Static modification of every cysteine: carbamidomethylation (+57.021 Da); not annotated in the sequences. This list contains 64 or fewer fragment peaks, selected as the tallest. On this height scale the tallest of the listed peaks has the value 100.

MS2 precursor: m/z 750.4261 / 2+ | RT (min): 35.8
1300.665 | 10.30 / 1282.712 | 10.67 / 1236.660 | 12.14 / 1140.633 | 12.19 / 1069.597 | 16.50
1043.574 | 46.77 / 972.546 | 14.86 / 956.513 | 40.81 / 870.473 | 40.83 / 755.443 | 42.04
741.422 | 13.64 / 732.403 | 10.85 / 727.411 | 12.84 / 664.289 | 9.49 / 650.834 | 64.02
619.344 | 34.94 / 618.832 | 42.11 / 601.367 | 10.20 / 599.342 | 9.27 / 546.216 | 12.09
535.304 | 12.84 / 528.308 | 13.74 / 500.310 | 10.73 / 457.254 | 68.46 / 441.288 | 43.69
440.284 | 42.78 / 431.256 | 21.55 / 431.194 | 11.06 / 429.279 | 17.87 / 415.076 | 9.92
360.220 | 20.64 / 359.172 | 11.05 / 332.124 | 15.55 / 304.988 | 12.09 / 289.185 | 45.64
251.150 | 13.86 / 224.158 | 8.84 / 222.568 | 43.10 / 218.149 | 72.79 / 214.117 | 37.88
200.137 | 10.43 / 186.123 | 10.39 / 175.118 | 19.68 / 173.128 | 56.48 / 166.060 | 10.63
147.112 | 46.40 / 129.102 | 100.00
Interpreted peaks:
| m/z | ion |
|---|---|
| 147.112 | y1 |
| 218.149 | y2 |
| 289.185 | y3 |
| 360.220 | y4 |
| 431.256 | y5 |
| 601.367 | y7 |
| 972.546 | y11 |
| 1043.574 | y12 |
| 186.123 | b2 |
| 528.308 | b6 |
| 599.342 | b7 |
| 727.411 | b8 |
| 956.513 | b11 |
| 1069.597 | b12 |
| 535.304 | b12(2+) |
| 1140.633 | b13 |
| 1282.712 | b15 |
| 129.102 | y1-H2O |
| 200.137 | y2-H2O |
| 755.443 | y9-H2O |
| 741.422 | p-H2O(2+) |
| 214.117 | internal AAA |
Rank 1: KGTGIAAQTAGIAAAAK - 99%
Modifications: none
Calculated monoisotopic mass: 1498.8467 Da
Precursor error: -6.1 ppm
Matched intensity: 50%
Bond coverage: 12 of 16
Source protein: Small ribosomal subunit protein uS11m (Mrps11, Q9DCA2)
Location: 119-135
Organism: Mus musculus
Measured neutral mass: 1498.838 Da

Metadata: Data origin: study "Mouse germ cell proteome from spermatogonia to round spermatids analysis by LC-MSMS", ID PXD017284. Species of origin: Mus musculus. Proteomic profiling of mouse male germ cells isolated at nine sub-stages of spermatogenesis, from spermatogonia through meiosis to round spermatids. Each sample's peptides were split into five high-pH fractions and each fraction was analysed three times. For digestion, trypsin was used. Recorded with HCD fragmentation (instrument: Q Exactive HF).